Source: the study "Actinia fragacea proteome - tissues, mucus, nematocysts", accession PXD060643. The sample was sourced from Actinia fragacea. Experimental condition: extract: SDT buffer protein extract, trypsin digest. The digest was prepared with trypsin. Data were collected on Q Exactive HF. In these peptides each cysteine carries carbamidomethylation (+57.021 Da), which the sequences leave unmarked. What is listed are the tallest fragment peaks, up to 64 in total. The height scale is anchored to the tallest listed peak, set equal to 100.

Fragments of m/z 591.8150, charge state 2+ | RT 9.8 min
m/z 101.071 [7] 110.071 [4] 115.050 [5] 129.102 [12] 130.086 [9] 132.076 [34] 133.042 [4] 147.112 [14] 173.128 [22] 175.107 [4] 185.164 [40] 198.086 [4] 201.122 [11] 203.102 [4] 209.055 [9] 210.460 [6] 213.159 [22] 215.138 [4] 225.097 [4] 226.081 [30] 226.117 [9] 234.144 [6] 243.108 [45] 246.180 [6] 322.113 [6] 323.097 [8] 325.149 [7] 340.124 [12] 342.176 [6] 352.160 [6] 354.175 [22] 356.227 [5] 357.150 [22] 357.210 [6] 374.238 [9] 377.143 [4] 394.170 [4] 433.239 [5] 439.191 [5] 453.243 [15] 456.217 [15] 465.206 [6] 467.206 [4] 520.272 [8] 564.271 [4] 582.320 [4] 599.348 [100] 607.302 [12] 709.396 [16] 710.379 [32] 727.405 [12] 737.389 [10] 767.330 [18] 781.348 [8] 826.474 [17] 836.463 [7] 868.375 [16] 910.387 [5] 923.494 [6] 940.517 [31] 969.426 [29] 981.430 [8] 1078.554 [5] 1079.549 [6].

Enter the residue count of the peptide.
Residue count: 10.

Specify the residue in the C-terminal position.
The residue is lysine (K).

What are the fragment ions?
147.112 -> y1+ +K | 246.180 -> y2+ +V | 374.238 -> y3+ +Q | 599.348 -> y5+ +PQ | 727.405 -> y6+ +Q | 826.474 -> y7+ +V | 940.517 -> y8+ +N | 243.108 -> b2+ +NQ | 357.150 -> b3+ +N | 456.217 -> b4+ +V | 129.102 -> y1-H2O+ | 130.086 -> y1-NH3+ | 356.227 -> y3-H2O+ | 357.210 -> y3-NH3+ | 582.320 -> y5-NH3+ | 710.379 -> y6-NH3+ | 923.494 -> y8-NH3+ | 225.097 -> b2-H2O+ | 226.081 -> b2-NH3+ | 340.124 -> b3-NH3+ | 439.191 -> b4-NH3+ | 226.117 -> internal QP | 342.176 -> internal QNV | 354.175 -> internal QPQ | 453.243 -> internal VQPQ | 101.071 -> imm(Q)

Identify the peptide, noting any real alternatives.
NQNVQPQQVK (prob. 0.99)